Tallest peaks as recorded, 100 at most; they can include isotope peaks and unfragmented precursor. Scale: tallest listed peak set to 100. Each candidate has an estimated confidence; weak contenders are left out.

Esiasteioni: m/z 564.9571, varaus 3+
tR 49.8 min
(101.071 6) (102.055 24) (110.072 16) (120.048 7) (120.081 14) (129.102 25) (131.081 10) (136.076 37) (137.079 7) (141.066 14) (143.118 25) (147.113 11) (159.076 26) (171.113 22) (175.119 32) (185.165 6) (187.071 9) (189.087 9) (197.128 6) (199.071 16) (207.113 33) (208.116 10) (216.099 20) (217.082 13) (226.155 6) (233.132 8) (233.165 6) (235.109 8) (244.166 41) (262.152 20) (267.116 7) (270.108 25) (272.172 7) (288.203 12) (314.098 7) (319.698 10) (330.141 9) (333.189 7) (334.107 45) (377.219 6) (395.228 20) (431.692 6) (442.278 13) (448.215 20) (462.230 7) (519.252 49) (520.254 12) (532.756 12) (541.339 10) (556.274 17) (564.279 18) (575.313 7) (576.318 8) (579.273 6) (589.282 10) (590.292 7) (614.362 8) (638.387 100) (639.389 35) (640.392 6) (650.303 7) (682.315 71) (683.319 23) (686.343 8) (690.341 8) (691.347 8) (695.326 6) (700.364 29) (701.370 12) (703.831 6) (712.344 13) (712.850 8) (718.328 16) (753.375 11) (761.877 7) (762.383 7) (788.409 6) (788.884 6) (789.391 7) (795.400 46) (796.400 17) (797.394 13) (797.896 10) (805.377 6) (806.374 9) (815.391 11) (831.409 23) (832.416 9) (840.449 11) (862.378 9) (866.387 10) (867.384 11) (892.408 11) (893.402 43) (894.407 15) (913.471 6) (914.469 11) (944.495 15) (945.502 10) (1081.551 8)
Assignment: VAVNNNHLLEYNHR
Reliability: 99%
Chemical formula: C73H113N25O22
Theoretical neutral mass: 1691.8492 Da
Intensity explained: 20%
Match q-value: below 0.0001
Fragment ions: 175.119 is y1 | 589.282 is y4 | 718.328 is y5 | 831.409 is y6 | 944.495 is y7 | 1081.551 is y8 | 712.344 is y11(2+) | 761.877 is y12(2+) | 171.113 is b2 | 703.831 is y11-17(2+) | 788.884 is y13-17(2+) | 143.118 is a2 | 102.055 is immonium E | 110.072 is immonium H | 136.076 is immonium Y | 137.079 is immonium Y M+1 | 712.850 is y11(2+) M+1 | 762.383 is y12(2+) M+1 | 789.391 is y13-17(2+) M+1 | 832.416 is y6 M+1 | 945.502 is y7 M+1
Likely also present: DAM[Oxidation]LYAGESR, charge 2, m/z 564.75; its peaks: 187.071 is b2 | 262.152 is y2 | 334.107 is b3 | 448.215 is y4 | 519.252 is y5 | 682.315 is y6 | 795.400 is y7

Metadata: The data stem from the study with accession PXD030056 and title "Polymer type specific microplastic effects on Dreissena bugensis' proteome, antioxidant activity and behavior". Source organism: Dreissena rostriformis bugensis. Conditions of this sample: material: digestive gland. Protease: trypsin. What were the spectra measured on? Q Exactive HF-X.